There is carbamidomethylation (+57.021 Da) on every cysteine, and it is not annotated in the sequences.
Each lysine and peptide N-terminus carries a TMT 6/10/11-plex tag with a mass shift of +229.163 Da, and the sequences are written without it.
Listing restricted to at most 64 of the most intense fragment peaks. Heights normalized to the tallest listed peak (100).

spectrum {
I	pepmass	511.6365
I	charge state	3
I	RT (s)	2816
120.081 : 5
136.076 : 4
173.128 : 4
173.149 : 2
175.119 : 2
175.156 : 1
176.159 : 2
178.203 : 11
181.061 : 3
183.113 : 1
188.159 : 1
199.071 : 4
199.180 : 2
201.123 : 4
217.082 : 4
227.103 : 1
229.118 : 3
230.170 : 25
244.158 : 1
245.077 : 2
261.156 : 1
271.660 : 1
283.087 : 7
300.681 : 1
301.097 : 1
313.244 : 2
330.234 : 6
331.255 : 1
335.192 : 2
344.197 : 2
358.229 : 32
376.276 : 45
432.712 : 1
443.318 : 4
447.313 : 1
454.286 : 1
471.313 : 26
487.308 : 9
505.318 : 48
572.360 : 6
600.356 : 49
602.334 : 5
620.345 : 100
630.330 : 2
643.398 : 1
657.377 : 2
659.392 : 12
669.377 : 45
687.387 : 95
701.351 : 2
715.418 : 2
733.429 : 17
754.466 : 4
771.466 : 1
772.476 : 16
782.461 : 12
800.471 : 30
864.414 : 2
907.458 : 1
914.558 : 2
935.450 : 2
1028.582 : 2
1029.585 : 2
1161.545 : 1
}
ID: QLESLIDEK
Probability correct: 99%
Modifications: only the fixed ones
Molecular formula: C62[13C]8H119N13[15N]2O22
Theoretical neutral mass: 1531.8863 Da
Precursor error: +0.9 ppm
Matched intensity: 89%
Bond coverage: 8 of 8
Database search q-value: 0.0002
From protein: Tyrosine aminotransferase (Tat, Q8QZR1)
Location: 200-208
Organism: Mus musculus
Peak labels:
620.35  y(3)
687.39  b(4)
600.36  b(3)
505.32  y(2)
376.28  y(1)
669.38  b(4)-H2O
358.23  b(1)
800.47  b(5)
471.31  b(2)
230.17  whole tag
733.43  y(4)
772.48  a(5)
659.39  a(4)
782.46  b(5)-H2O
487.31  y(2)-H2O
572.36  a(3)
330.23  a(1)
602.33  y(3)-H2O
173.13  int SL-CO
201.12  int SL
217.08  int ES
443.32  a(2)
199.07  int ES-H2O
229.12  int ID
245.08  int DE
715.42  y(4)-H2O
1028.58  b(7)
244.16  y(2)-H2O++
183.11  int SL-H2O
454.29  b(2)-NH3

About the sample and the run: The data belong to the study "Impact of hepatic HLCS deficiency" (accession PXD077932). The biological source of the sample is Mus musculus. The sample: run type: fraction series; material: liver; genotype: Hlcs floxed; time: 24 h fasted; tmt mix: eGFP-injected control and iCre-injected Hlcs liver knockout; fraction: 1. Proteolysis was carried out with trypsin. These are HCD spectra acquired on Orbitrap Fusion Lumos.